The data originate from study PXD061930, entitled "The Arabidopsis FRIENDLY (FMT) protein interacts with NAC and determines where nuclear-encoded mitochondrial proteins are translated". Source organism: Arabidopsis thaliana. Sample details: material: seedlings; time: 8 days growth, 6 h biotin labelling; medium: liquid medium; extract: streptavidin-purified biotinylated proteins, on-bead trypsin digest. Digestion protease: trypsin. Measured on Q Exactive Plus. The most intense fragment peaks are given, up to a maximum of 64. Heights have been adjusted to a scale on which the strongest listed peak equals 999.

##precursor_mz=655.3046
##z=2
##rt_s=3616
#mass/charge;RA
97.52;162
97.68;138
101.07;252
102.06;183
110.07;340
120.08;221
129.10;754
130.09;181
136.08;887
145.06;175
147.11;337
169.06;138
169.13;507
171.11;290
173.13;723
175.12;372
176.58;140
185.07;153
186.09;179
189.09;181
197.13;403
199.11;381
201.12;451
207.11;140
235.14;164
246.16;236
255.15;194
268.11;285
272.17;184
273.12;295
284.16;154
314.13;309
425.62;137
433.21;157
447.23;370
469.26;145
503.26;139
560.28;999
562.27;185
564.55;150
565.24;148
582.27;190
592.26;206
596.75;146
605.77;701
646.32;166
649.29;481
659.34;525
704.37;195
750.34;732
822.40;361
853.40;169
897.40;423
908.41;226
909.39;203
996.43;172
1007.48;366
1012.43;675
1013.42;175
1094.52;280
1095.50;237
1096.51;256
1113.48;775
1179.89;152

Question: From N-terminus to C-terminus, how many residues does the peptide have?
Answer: A total of 12 residues.

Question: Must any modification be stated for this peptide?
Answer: No.

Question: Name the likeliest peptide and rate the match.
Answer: VPTDFTSDASNR 99%

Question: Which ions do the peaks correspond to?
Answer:
120.08  imm. F
169.13  a2
175.12  y1
197.13  b2
273.12  ASN internal
314.13  PTD internal
447.23  y4
560.28  b5
562.27  y5
605.77  y11 2+
649.29  y6
750.34  y7
897.40  y8
1012.43  y9
1113.48  y10